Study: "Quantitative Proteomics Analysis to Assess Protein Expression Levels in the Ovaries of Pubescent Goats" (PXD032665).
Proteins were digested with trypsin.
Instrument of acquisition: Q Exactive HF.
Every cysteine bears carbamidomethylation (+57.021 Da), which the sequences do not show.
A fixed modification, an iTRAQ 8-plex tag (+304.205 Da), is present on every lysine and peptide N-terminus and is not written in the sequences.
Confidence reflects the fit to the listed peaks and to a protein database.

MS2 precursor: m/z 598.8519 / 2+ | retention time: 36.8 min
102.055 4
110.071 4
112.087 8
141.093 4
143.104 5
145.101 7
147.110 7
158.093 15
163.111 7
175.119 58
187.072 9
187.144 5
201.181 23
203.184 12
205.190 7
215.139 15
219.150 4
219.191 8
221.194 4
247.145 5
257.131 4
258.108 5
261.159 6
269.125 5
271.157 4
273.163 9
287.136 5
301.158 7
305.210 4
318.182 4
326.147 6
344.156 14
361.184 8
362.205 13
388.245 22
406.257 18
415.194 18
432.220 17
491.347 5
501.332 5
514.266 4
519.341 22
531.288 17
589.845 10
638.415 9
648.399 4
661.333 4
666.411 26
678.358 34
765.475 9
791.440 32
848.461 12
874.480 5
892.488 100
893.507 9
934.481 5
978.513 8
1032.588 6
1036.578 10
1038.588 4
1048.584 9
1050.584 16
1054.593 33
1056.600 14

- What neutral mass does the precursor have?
  With 1.00728 as the proton mass, (m/z − 1.00728) × 2 = 1195.689 Da.

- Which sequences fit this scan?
  TLFVAGER
Certainty: very high, 99%

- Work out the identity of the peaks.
  * 175.119 = y1
* 361.184 = y3
* 432.220 = y4
* 531.288 = y5
* 678.358 = y6
* 791.440 = y7
* 406.257 = b1
* 519.341 = b2
* 666.411 = b3
* 765.475 = b4
* 158.093 = y1-NH3
* 287.136 = y2-NH3
* 344.156 = y3-NH3
* 415.194 = y4-NH3
* 514.266 = y5-NH3
* 661.333 = y6-NH3
* 501.332 = b2-H2O
* 648.399 = b3-H2O
* 491.347 = a2
* 638.415 = a3
* 589.845 = p-H2O²⁺
* 187.072 = GE internal
* 219.150 = FV-CO internal
* 247.145 = FV internal
* 258.108 = AGE internal
* 261.159 = LF internal
* 318.182 = FVA internal
* 102.055 = imm(E)
* 112.087 = imm(R-NH3)
* 305.210 = whole tag

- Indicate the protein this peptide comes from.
  Acyl-CoA synthetase short-chain family member 3, mitochondrial (ACSS3, A0A452FSI0), residues 419 to 426 (other genes whose proteins hold it: 1).

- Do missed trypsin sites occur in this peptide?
  Zero missed sites.

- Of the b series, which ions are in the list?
  b1, b2, b3 and b4.

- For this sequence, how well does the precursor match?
  The computed m/z is 598.8507; the error is therefore +2.1 ppm.